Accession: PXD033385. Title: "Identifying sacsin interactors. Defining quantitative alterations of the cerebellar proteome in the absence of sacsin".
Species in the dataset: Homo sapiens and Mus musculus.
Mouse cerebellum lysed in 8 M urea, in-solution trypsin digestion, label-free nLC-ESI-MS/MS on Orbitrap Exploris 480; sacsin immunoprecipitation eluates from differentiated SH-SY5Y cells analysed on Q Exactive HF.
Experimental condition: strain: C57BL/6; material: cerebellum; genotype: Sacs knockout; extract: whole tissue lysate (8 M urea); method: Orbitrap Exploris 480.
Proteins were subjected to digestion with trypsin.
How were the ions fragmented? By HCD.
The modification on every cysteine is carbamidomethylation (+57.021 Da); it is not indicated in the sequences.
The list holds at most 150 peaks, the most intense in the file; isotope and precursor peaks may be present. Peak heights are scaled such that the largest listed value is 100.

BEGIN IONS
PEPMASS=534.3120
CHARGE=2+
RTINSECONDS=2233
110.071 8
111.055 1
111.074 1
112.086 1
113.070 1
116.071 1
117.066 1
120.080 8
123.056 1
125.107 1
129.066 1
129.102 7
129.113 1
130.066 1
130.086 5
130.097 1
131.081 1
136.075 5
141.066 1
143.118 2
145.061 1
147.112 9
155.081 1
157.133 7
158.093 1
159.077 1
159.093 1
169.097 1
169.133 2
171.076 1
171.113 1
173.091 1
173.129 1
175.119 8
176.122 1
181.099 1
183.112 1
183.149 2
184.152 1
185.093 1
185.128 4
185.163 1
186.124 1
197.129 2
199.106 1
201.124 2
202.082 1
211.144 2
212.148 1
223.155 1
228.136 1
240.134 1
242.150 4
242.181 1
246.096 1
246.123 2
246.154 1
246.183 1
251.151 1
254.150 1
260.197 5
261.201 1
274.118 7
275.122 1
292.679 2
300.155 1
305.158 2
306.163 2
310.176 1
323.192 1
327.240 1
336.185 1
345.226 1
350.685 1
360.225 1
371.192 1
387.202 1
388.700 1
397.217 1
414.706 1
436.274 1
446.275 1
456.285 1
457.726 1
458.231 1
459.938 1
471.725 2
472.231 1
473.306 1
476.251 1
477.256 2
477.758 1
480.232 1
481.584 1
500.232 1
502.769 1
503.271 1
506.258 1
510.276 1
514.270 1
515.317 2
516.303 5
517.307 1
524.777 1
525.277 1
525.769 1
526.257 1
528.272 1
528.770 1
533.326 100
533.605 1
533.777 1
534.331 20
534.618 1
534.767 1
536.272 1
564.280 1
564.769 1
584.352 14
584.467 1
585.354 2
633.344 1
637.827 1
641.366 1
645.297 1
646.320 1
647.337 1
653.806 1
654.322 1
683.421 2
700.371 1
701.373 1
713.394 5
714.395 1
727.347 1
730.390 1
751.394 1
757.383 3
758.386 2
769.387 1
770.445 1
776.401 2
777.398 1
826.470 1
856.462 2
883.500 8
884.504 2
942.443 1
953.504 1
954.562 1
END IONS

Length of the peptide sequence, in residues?
11 amino acid residues.

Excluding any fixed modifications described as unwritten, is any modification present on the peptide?
Nope.

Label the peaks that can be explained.
175.119 (y1), 246.154 (y2), 345.226 (y3), 584.352 (y6), 292.679 (y6^2), 713.394 (y7), 826.470 (y8), 883.500 (y9), 185.128 (b2), 242.150 (b3), 158.093 (y1-NH3), 157.133 (a2), 240.134 (PAA internal), 300.155 (GLE internal), 112.086 (R-NH3 immonium), 129.113 (R immonium), 176.122 (y1 13C), 585.354 (y6 13C), 714.395 (y7 13C), 884.504 (y9 13C)

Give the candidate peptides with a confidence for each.
* ALGLEPAAVAR - 99%